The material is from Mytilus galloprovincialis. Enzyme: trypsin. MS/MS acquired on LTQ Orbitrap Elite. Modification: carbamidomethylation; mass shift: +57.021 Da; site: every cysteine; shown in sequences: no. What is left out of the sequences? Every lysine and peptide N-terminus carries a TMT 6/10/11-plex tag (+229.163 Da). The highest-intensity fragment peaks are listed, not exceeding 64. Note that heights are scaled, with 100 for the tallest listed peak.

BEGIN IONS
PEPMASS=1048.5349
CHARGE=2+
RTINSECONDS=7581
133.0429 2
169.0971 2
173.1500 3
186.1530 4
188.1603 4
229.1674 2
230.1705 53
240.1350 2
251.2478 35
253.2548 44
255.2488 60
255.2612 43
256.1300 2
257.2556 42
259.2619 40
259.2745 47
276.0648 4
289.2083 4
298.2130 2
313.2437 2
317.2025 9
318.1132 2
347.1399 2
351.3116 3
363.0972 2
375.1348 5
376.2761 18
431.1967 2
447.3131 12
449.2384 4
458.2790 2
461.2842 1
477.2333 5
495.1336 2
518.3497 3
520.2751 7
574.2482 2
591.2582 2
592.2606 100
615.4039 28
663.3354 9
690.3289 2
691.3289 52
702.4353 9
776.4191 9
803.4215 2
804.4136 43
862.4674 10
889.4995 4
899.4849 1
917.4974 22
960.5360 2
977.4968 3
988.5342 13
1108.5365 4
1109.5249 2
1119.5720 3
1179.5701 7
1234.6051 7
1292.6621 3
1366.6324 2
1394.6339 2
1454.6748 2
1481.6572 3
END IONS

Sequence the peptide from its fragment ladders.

Converting the precursor at m/z 1048.5349 (2+) to neutral mass gives 2095.055 Da.

y series, C-terminal end first, starting from the mass of water plus a proton (19.018):
y1 376.2761: +357.2583 = K(+229.16)
y2 447.3131: +71.0370 = A
y3 518.3497: +71.0366 = A
y4 615.4039: +97.0542 = P
y5 702.4353: +87.0314 = S
y6 862.4674: +160.0321 = C(+57.02)
y7 977.4968: +115.0294 = D
y8 1108.5365: +131.0397 = M
y9 1179.5701: +71.0336 = A
y10 1292.6621: +113.0920 = L/I
Last y ion to MH+: 803.40 = residues not identified by this step

Series: b; read from: N-terminus; start: a proton (1.007):
b1 317.2025: +316.1952 = S with the terminal +229.16
b2 477.2333: +160.0308 = C(+57.02)
b3 592.2606: +115.0273 = D
b4 691.3289: +99.0683 = V
b5 804.4136: +113.0847 = L/I
b6 917.4974: +113.0838 = L/I
b7 988.5342: +71.0368 = A
b8 1119.5720: +131.0378 = M
b9 1234.6051: +115.0331 = D
b10 1394.6339: +160.0288 = C(+57.02)
b11 1481.6572: +87.0233 = S

The matching peptide is SCDVILAMDCSPAAK; 2095.052 Da is its calculated mass. Caveat: nothing in these steps tells L from I.

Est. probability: 0.99
Peak labels: b3 at 592.2606, tag ion at 230.1705, b4 at 691.3289, b5 at 804.4136, y4 at 615.4039, b6 at 917.4974, y1 at 376.2761, b7 at 988.5342, y2 at 447.3131, y6 at 862.4674, b1 at 317.2025, a4 at 663.3354, y5 at 702.4353, a5 at 776.4191, b9 at 1234.6051, y9 at 1179.5701, internal-CDV at 375.1348, b2 at 477.2333, a1 at 289.2083, internal-CD at 276.0648, y8 at 1108.5365, a6 at 889.4995, a2 at 449.2384, y10 at 1292.6621, y7 at 977.4968, b11 at 1481.6572, y3 at 518.3497, b8 at 1119.5720, internal-PA at 169.0971, internal-DCS at 363.0972, internal-AMD at 318.1132, internal-ILA at 298.2130, immonium C(cam) at 133.0429, internal-PAA at 240.1350, a10 at 1366.6324, internal-LAMD at 431.1967, internal-SPA at 256.1300, b10 at 1394.6339, a7 at 960.5360, b3-H2O at 574.2482, b6-H2O at 899.4849